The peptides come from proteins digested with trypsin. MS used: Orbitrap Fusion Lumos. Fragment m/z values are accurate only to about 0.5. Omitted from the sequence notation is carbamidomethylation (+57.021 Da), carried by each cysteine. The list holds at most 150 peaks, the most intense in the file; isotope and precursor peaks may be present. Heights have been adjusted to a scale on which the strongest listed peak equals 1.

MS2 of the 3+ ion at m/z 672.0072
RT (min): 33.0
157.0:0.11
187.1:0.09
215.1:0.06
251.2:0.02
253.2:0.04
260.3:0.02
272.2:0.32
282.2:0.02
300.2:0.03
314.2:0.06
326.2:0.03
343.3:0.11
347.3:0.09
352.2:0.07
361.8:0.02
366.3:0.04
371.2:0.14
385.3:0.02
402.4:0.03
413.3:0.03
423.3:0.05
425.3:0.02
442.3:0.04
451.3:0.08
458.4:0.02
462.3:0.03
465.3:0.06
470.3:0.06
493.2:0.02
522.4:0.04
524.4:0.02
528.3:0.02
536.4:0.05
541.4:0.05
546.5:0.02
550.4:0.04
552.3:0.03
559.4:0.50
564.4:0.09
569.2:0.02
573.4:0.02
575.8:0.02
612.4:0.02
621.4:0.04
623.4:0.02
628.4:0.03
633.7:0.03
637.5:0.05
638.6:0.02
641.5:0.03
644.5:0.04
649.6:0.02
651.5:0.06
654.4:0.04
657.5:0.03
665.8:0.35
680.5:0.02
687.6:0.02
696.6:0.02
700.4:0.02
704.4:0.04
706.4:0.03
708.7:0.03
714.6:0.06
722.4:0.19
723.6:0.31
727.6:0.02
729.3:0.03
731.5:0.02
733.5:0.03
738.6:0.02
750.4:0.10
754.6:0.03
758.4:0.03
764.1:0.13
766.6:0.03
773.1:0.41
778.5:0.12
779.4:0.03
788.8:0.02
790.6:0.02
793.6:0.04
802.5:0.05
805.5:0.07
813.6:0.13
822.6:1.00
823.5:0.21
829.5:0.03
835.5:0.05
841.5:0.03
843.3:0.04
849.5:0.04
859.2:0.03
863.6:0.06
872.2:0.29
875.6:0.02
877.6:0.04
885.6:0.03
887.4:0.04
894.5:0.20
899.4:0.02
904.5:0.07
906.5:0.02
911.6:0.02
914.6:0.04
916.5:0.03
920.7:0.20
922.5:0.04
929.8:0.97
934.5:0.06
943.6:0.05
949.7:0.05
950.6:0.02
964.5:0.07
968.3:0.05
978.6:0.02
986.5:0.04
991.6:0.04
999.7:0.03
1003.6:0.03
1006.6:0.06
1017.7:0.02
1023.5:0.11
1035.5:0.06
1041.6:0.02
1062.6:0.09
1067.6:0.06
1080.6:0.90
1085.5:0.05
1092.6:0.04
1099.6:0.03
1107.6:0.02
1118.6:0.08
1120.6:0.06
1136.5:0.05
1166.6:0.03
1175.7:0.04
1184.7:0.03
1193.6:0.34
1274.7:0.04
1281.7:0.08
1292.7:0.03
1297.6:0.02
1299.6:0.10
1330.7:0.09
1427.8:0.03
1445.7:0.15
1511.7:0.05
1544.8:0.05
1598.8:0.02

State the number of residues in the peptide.
Its length is 19 residues.

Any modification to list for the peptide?
No modifications to list.

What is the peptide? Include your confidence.
GVDVVVDHIGEATYPDSLK
Conf.: 0.99
Alternative assignments: none in contention

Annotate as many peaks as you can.
157.0 b_2 | 260.3 y_2 | 272.2 b_3 | 343.3 a_4 | 347.3 y_3 | 371.2 b_4 | 462.3 y_4 | 470.3 b_5 | 559.4 y_5 | 665.8 y_12²⁺ | 704.4 y_6-H2O | 722.4 y_6 | 723.6 y_13²⁺ | 764.1 y_14-H2O²⁺ | 773.1 y_14²⁺ | 805.5 y_7-H2O | 813.6 y_15-H2O²⁺ | 822.6 y_15²⁺ | 823.5 y_7 | 872.2 y_16²⁺ | 894.5 y_8 | 920.7 y_17-H2O²⁺ | 929.8 y_17²⁺ | 991.6 b_10 | 1023.5 y_9 | 1062.6 y_10-H2O | 1080.6 y_10 | 1120.6 b_11 | 1193.6 y_11 | 1292.7 b_13 | 1330.7 y_12 | 1445.7 y_13 | 1544.8 y_14

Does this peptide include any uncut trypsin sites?
It has none.

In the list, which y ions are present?
y2, y3, y4, y5, y6, y7, y8, y9, y10, y11, y12, y13, y14, y15, y16 and y17.

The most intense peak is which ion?
m/z 822.6: y_15²⁺, the last 15 residues (VVDHIGEATYPDSLK), charge 2+.

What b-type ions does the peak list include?
b2, b3, b4, b5, b10, b11 and b13.